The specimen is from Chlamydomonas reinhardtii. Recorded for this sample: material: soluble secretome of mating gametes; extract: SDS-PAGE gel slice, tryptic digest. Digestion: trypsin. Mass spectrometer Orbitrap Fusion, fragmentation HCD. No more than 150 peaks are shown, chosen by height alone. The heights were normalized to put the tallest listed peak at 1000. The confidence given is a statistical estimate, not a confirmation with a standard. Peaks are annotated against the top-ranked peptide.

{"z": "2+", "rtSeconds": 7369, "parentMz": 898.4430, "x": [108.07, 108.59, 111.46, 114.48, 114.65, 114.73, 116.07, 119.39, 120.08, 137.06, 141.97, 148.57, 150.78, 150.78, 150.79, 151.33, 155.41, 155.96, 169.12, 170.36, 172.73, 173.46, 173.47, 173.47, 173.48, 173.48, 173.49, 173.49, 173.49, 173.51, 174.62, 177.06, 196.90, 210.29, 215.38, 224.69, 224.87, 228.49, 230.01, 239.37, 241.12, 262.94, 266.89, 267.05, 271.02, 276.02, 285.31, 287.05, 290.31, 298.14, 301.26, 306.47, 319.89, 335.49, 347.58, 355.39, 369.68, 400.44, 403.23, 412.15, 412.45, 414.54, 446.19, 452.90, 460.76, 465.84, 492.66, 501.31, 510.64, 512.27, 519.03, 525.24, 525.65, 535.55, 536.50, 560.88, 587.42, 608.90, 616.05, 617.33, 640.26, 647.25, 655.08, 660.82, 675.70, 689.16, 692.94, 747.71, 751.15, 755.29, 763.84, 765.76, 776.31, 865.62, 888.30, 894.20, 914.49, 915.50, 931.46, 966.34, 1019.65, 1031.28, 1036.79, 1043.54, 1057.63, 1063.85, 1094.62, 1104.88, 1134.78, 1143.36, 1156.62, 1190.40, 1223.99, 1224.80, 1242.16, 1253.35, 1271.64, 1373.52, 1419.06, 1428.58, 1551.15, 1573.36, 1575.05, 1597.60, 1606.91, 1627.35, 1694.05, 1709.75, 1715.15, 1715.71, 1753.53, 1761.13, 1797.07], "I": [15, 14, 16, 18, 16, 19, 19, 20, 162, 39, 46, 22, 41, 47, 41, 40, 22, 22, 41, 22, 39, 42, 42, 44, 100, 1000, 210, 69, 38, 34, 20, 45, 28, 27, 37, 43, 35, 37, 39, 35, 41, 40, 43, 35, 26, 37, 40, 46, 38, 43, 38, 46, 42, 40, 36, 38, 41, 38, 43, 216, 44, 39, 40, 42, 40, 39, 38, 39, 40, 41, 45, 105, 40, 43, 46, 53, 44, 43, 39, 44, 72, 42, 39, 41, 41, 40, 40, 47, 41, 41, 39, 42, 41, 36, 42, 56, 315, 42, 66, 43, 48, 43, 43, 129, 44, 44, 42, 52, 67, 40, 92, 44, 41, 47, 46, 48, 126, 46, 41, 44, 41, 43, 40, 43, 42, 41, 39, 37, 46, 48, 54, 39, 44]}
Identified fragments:
| m/z | ion |
|---|---|
| 403.23 | y3 |
| 617.33 | y5 |
| 914.49 | y8 |
| 1043.54 | y9 |
| 1156.62 | y10 |
| 1271.64 | y11 |
| 412.15 | b3 |
| 525.24 | b4 |
| 640.26 | b5 |
| 512.27 | internal-PTVVD |
| 120.08 | imm(F) |
| 915.50 | y8 iso1 |
Peptide candidates:
- C[Trioxidation]IFLDLEPTVVDEVR - probable, 85%
Modified residues: trioxidation on C1 | Calculated monoisotopic mass: 1794.8710 Da | Error: +0.3 ppm | Intensity explained: 19% | Cleavages seen: 7 of 14 | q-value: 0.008 | Neutral mass: 1794.871 Da | Order taken from the database: C1-F3, P8-V10, V11-D12, E13-R15